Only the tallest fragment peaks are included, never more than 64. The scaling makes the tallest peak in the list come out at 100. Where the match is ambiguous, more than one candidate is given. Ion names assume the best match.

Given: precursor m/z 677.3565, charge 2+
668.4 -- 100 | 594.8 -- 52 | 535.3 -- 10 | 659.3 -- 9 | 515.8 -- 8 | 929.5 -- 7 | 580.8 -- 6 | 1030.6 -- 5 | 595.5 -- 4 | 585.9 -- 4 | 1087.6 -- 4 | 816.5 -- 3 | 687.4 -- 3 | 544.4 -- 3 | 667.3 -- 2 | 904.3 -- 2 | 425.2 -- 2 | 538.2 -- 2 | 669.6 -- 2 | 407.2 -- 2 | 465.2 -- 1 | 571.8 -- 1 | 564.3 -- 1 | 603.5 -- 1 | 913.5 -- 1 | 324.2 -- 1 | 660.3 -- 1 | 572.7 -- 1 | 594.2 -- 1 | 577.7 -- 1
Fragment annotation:
ion	m/z
y3	324.2
y4	425.2
b5	687.4
b6	816.5
b7	929.5
b8	1030.6
b9	1087.6
a5	659.3
p-H2O++	668.4
Leading candidate: [TMT6plex]-SADAIELTGTF
Reliability: 0.99
Modifications: a TMT 6/10/11-plex tag on the N-terminus
Precursor mass error: -3.1 ppm
Share of listed intensity explained: 56%
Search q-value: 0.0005
From protein: Isoleucine--tRNA ligase, mitochondrial (Iars2, A0A0G2K261)
Position in protein: 950-960
Taxon: Rattus norvegicus
Neutral mass: 1352.698 Da
Termini: one end was not made by the enzyme

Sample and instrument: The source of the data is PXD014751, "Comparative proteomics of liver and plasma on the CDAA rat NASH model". The biological source of the sample is Rattus norvegicus. The sample: strain: Han Wistar (RjHan:WI); time: 12 weeks on diet; diet: CDAA and CSAA animals mixed in one TMT plex. Protein digestion was performed with trypsin. Run on Orbitrap Fusion Lumos, fragmented with CID. Low-resolution MS/MS; allow 0.5 m/z on fragment masses.